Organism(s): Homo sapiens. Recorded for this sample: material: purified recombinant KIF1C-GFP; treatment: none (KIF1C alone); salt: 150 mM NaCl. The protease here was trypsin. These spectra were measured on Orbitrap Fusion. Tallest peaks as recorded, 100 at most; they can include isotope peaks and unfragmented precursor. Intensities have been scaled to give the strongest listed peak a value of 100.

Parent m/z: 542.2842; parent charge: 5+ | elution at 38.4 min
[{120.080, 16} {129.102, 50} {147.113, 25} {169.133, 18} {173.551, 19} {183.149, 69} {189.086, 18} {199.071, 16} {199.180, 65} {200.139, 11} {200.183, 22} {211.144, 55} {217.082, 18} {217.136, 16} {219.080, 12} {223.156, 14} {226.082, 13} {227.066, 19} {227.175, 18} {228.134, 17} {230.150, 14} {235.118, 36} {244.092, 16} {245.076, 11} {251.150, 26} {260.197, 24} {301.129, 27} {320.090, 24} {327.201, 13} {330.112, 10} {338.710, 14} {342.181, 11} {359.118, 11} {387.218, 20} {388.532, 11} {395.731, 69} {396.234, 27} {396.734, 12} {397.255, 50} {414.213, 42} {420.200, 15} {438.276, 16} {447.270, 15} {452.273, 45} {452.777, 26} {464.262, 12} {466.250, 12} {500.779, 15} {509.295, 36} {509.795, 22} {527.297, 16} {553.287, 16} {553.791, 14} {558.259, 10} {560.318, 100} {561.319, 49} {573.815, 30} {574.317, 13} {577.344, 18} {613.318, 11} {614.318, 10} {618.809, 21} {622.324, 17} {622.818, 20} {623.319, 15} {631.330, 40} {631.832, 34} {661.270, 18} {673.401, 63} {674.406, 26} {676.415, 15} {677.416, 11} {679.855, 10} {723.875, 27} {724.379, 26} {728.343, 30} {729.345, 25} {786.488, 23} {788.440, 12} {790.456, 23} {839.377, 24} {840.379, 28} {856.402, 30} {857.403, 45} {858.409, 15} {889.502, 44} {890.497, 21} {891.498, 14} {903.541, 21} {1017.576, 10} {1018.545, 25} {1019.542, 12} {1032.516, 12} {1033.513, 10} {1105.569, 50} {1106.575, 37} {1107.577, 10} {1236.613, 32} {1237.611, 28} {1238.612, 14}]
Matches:
1. KTPHLVNLNEDPLMSECLLYHIK | 99%
Chemical formula: C121H195N31O35S2; Calculated monoisotopic mass: 2706.3873 Da; Intensity explained: 84%; Backbone bonds with an ion: 21 of 22; Observed mass: 2706.385 Da
Peak labels: 147.11 = y1 | 260.20 = y2 | 397.26 = y3 | 560.32 = y4 | 673.40 = y5 | 786.49 = y6 | 889.50 = y7 | 1018.55 = y8 | 1105.57 = y9 | 553.29 = y9 2+ | 1236.61 = y10 | 618.81 = y10 2+ | 723.88 = y12 2+ | 230.15 = b2 | 327.20 = b3 | 464.26 = b4 | 577.34 = b5 | 676.42 = b6 | 338.71 = b6 2+ | 790.46 = b7 | 395.73 = b7 2+ | 903.54 = b8 | 452.27 = b8 2+ | 1017.58 = b9 | 509.30 = b9 2+ | 573.82 = b10 2+ | 631.33 = b11 2+ | 679.86 = b12 2+ | 129.10 = y1-H2O | 387.22 = b7-NH3 2+ | 500.78 = b9-NH3 2+ | 622.32 = b11-H2O 2+ | 622.82 = b11-NH3 2+ | 183.15 = internal PL-CO | 189.09 = internal SE-CO | 199.07 = internal SE-H2O | 199.18 = internal LL-CO | 200.14 = internal NL-CO | 211.14 = internal PL | 217.08 = internal SE | 219.08 = internal MS | 223.16 = internal HL-CO | 226.08 = internal NE-H2O | 227.07 = internal ED-H2O | 227.18 = internal LL | 228.13 = internal NL | 235.12 = internal PH | 244.09 = internal NE | 245.08 = internal ED | 251.15 = internal HL | 301.13 = internal YH | 320.09 = internal SEC | 342.18 = internal PLM | 359.12 = internal NED | 414.21 = internal LYH | 447.27 = internal PHLV | 527.30 = internal LLYH | 558.26 = internal PLMSE | 661.27 = internal PLMSEC | 200.18 = internal LL-CO iso1 | 396.23 = b7 2+ iso1 | 396.73 = b7 2+ iso2 | 452.78 = b8 2+ iso1 | 509.80 = b9 2+ iso1 | 553.79 = y9 2+ iso1 | 561.32 = y4 iso1 | 574.32 = b10 2+ iso1 | 623.32 = b11-NH3 2+ iso1 | 631.83 = b11 2+ iso1 | 674.41 = y5 iso1 | 677.42 = b6 iso1 | 724.38 = y12 2+ iso1 | 890.50 = y7 iso1 | 891.50 = y7 iso2 | 1019.54 = y8 iso1 | 1106.58 = y9 iso1 | 1107.58 = y9 iso2 | 1237.61 = y10 iso1 | 1238.61 = y10 iso2